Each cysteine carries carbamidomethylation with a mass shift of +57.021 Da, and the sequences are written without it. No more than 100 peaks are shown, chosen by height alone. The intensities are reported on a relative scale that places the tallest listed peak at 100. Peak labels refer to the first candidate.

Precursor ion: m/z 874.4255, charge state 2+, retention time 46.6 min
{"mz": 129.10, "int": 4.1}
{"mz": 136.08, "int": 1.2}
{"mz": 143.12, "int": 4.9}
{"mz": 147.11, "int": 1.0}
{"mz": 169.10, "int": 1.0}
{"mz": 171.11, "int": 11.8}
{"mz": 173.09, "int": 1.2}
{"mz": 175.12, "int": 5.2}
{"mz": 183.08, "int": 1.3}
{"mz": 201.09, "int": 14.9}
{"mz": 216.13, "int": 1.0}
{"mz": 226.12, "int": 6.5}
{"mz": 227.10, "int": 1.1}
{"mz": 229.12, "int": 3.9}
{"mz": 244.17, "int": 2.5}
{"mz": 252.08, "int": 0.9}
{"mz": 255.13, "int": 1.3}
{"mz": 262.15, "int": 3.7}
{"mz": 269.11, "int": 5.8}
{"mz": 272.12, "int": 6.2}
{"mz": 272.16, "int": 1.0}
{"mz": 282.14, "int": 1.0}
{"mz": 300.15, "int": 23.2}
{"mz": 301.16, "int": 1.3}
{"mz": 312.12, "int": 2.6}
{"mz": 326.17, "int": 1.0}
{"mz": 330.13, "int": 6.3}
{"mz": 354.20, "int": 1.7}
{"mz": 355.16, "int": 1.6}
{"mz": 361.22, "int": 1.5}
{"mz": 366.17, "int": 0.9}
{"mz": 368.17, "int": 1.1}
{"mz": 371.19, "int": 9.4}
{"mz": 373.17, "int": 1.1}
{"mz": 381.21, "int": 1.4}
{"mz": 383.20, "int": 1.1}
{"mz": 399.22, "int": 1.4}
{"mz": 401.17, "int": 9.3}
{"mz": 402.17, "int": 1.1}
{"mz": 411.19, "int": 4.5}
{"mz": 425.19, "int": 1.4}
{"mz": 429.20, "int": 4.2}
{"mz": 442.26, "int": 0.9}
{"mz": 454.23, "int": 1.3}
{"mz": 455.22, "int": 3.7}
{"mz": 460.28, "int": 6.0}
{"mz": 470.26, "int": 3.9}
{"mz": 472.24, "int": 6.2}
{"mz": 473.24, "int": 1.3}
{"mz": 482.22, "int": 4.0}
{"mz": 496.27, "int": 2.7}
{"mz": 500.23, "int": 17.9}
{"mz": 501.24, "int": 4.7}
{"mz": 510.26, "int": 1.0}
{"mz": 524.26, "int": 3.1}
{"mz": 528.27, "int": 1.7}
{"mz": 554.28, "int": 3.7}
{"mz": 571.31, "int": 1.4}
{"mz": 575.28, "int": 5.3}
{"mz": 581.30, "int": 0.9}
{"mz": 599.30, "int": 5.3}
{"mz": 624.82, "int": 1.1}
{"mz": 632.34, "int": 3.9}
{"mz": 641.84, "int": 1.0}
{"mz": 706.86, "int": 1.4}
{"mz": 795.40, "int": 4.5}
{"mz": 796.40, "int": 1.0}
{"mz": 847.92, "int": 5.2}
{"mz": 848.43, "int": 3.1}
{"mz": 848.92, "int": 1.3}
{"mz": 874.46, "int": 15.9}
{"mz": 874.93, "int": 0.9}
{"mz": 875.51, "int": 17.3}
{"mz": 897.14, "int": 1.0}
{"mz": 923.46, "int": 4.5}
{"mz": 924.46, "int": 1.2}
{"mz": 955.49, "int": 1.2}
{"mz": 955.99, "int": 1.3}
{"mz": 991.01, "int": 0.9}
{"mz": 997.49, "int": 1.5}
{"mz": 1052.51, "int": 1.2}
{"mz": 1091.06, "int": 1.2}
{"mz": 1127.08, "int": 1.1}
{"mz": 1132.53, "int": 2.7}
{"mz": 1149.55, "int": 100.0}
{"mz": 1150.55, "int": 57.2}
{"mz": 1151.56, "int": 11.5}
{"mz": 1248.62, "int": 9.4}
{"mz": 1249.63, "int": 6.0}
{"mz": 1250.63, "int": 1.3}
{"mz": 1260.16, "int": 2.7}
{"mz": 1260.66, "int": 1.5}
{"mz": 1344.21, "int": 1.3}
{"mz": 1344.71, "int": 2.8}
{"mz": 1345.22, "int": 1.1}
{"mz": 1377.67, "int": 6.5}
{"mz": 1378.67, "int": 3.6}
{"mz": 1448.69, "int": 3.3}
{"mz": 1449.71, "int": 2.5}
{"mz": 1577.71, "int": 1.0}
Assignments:
175.12 → y1+
262.15 → y2+
361.22 → y3+
460.28 → y4+
632.34 → y6+
795.40 → y7+
923.46 → y8+
1052.51 → y9+
1149.55 → y10+
575.28 → y10++
1248.62 → y11+
624.82 → y11++
1377.67 → y12+
1448.69 → y13+
171.11 → b2+
300.15 → b3+
371.19 → b4+
500.23 → b5+
599.30 → b6+
1132.53 → y10-NH3+
282.14 → b3-H2O+
482.22 → b5-H2O+
581.30 → b6-H2O+
143.12 → a2+
272.16 → a3+
472.24 → a5+
571.31 → a6+
173.09 → int AE-CO
183.08 → int AE-H2O
201.09 → int AE
227.10 → int PE
229.12 → int EV
272.12 → int AEA
312.12 → int EAE-H2O
326.17 → int EVP
330.13 → int EAE
355.16 → int PEQ
401.17 → int AEAE
429.20 → int EAEV
454.23 → int VPEQ
455.22 → int EVPE
136.08 → Y immonium
301.16 → b3+ isotope
402.17 → int AEAE isotope
473.24 → a5+ isotope
501.24 → b5+ isotope
796.40 → y7+ isotope
924.46 → y8+ isotope
1150.55 → y10+ isotope
1151.56 → y10+ 2nd isotope
1249.63 → y11+ isotope
1250.63 → y11+ 2nd isotope
1378.67 → y12+ isotope
1449.71 → y13+ isotope
Sequences that fit:
- VAEAEVPEQYGDVVSR, almost certain
Chemical formula: C75H118N20O28
Mass error: -3.4 ppm
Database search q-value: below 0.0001
From protein: Exodeoxyribonuclease 7 small subunit (xseB, Q1D3G1)
Protein positions: 15-30
Measured neutral mass: 1746.836 Da
Order not shown by the fragments: V1-A2, G11-D12

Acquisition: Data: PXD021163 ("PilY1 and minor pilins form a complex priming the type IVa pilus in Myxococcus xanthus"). Species sampled: Myxococcus xanthus DK 1622. Experimental condition: strain: DK1622 derivative. Peptides were produced with trypsin as the protease. Run on Q Exactive.